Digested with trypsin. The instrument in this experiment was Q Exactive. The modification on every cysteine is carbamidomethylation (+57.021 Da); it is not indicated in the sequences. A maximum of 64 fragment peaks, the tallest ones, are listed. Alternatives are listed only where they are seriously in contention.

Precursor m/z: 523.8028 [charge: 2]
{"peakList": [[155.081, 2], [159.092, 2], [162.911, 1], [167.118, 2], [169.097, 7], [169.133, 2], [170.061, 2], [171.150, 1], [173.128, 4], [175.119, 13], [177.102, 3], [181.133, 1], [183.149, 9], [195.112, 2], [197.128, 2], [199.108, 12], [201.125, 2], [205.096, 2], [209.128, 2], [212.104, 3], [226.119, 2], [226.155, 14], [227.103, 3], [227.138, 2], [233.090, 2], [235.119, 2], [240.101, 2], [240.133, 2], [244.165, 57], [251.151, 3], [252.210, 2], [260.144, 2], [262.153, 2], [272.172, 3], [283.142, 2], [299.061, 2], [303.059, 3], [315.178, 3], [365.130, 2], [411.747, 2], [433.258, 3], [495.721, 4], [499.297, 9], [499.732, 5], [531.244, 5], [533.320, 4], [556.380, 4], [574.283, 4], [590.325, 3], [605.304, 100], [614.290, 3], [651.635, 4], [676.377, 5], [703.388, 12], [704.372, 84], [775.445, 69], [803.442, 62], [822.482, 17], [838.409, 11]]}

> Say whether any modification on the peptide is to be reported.
No.

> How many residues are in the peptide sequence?
It has 9 residues.

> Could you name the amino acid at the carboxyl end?
That is lysine (K).

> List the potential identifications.
LYRGDVVPK
Assignment confidence: probable

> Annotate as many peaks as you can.
605.304 -> b_5; 704.372 -> b_6; 775.445 -> a_7; 803.442 -> b_7; 244.165 -> y_2; 226.155 -> y_2-H2O; 676.377 -> a_6; 433.258 -> b_3; 197.128 -> int(VP); 227.138 -> y_2-NH3; 169.133 -> int(VP-CO)